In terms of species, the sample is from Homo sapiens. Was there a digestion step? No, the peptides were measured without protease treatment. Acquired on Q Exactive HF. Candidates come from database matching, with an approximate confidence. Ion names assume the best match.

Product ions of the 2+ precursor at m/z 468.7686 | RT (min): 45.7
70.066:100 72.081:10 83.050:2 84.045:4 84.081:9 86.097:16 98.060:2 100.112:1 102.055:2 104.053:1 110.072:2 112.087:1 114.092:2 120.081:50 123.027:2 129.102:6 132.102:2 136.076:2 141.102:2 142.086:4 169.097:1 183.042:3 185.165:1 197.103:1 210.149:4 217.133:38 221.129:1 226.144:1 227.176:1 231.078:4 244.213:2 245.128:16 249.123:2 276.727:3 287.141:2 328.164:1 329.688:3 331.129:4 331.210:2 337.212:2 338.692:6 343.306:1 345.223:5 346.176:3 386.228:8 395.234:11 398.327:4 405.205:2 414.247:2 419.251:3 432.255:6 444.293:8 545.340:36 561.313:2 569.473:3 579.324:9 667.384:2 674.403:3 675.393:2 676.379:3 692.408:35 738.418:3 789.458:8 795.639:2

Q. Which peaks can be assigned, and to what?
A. {"y1+": 132.102, "y3+": 345.223, "y4+": 444.293, "y5+": 545.340, "y6+": 692.408, "y7+": 789.458, "y7++": 395.234, "b2+": 245.128, "y1-H2O+": 114.092, "y6-H2O+": 674.403, "y7-H2O++": 386.228, "a2+": 217.133, "internal-FT-CO": 221.129, "internal-FT": 249.123, "internal-PFT-H2O": 328.164, "internal-PFT": 346.176, "internal-TVGR": 414.247, "Imm-P": 70.066, "Imm-V": 72.081, "Imm-L/I": 86.097, "Imm-R-NH3": 112.087, "Imm-F": 120.081}

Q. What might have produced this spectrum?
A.
- FPFTVGRI [99%]

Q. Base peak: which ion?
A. Ion: Imm-P. m/z: 70.066. Corresponds to the immonium ion of proline.

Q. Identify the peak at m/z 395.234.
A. mz=395.234; ion=y7++; description=the last 7 residues (PFTVGRI), charge 2+